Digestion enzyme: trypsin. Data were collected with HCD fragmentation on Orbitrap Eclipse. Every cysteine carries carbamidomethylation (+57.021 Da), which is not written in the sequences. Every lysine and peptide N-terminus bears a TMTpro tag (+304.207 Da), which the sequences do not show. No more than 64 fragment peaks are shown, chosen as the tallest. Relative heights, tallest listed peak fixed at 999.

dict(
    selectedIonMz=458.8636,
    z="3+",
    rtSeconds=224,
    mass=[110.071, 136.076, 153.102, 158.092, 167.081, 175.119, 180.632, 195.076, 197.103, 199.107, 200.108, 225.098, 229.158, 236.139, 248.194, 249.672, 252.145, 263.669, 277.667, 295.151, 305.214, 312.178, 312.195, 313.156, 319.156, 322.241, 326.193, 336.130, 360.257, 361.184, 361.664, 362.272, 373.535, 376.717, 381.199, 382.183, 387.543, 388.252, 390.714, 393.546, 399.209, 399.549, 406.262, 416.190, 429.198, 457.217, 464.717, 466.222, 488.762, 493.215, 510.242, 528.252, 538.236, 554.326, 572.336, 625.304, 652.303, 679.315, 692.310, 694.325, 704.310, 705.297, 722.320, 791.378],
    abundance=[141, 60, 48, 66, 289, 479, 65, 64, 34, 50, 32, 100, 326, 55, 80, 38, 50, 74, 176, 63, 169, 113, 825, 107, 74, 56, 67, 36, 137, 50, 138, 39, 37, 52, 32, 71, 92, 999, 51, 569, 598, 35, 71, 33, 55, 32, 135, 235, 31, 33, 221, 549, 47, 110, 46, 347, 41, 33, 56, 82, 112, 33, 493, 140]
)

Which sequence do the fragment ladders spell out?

Charge 3+ and m/z 458.8636 put the neutral mass of the precursor at 1373.569 Da.

y ions, from the C-terminus, starting at water plus a proton (19.018):
y1 175.119: +156.101 = R
y2 312.178: +137.059 = H
y3 399.209: +87.031 = S
y4 528.252: +129.043 = E
y5 625.304: +97.052 = P
Remaining mass between the last y ion and MH+: 749.27 = an unresolved gap

Reading, N- to C-terminus: [749.27 Da]PESHR (unresolved stretches are given as masses).

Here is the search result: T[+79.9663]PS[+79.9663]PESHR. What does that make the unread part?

[+304.2071]-T[+79.9663]PS[+79.9663] weighs 749.272, for the gap of 749.27.
Its calculated mass is 1373.570 Da, and the precursor gives 1373.569.

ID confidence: 0.99
Peak annotations:
399.21 → y3
528.25 → y4
175.12 → y1
625.30 → y5
510.24 → y4-18
305.21 → intact tag
110.07 → immonium H
791.38 → y7-98
312.18 → y2
313.16 → y5^2
694.33 → y6-98
382.18 → y3-17
158.09 → y1-17
295.15 → y2-17
652.30 → b3-98
381.20 → y3-18
200.11 → y3^2